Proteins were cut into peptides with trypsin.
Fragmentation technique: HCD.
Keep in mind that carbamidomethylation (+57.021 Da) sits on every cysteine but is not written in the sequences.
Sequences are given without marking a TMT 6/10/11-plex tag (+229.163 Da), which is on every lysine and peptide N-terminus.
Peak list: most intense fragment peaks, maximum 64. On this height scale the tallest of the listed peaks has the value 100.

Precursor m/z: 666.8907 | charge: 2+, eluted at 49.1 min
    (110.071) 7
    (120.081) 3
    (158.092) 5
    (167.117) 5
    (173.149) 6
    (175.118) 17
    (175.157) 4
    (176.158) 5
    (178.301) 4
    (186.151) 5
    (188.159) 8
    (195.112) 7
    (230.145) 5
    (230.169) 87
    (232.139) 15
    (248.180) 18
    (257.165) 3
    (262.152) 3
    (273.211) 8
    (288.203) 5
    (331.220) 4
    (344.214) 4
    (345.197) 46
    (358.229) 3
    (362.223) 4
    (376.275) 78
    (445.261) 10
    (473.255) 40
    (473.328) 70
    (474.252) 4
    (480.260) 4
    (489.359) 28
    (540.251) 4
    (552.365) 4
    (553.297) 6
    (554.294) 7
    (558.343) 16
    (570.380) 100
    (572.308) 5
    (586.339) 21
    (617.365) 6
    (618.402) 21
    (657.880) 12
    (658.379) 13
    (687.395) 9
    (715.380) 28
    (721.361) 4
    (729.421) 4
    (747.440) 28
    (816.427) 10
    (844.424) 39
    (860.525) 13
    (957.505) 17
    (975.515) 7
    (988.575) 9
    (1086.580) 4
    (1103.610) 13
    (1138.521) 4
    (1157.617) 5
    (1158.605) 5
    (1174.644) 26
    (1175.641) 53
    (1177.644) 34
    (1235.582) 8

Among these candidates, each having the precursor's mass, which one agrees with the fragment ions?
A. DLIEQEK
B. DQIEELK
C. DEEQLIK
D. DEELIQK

DQIEELK, choice B. A count of matched b and y ions gives 4 for A, 11 for B, 6 for C and 4 for D.

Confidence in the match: almost certain
Matched peaks:
230.169 intact tag
345.197 b1
376.275 y1
445.261 a2
473.255 b2
489.359 y2
558.343 a3
586.339 b3
618.402 y3
657.880 precursor-H2O^2
658.379 precursor-NH3^2
715.380 b4
747.440 y4
816.427 a5
844.424 b5
860.525 y5
957.505 b6